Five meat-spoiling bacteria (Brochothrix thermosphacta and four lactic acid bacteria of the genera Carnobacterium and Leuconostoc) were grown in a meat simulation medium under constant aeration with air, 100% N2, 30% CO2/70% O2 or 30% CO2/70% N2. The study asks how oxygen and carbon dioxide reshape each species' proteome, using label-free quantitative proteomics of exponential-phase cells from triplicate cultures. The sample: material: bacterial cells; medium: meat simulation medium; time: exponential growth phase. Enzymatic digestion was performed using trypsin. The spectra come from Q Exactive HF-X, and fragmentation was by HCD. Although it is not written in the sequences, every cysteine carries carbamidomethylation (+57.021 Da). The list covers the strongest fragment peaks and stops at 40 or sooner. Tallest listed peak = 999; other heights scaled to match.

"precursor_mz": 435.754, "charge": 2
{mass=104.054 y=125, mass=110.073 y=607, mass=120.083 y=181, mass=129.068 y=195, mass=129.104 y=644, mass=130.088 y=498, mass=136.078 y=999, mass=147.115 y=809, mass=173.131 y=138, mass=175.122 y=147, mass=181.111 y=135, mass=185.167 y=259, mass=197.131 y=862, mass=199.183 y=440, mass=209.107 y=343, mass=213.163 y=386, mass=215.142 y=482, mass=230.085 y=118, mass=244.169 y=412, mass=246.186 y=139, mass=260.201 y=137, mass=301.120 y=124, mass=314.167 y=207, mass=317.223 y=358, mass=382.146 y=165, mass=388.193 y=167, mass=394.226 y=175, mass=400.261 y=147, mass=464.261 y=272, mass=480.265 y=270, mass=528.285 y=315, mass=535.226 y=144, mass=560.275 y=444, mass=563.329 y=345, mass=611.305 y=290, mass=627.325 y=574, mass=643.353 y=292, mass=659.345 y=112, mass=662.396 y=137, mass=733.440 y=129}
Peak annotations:
  147.12 y1
  260.20 y2
  662.40 y6
  733.44 y7
  209.11 b2
  480.27 b5
  611.31 b6
  129.10 y1-H2O
  130.09 y1-NH3
  181.11 a2
  104.05 imm(M)
  110.07 imm(H)
Match: HATGIMLK
Probability correct: 99%
Formula: C38H67N11O10S; Calculated monoisotopic mass: 869.4793 Da; Bonds covered: 5 of 7; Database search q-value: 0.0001; Species: Carnobacterium maltaromaticum; Measured neutral mass: 869.493 Da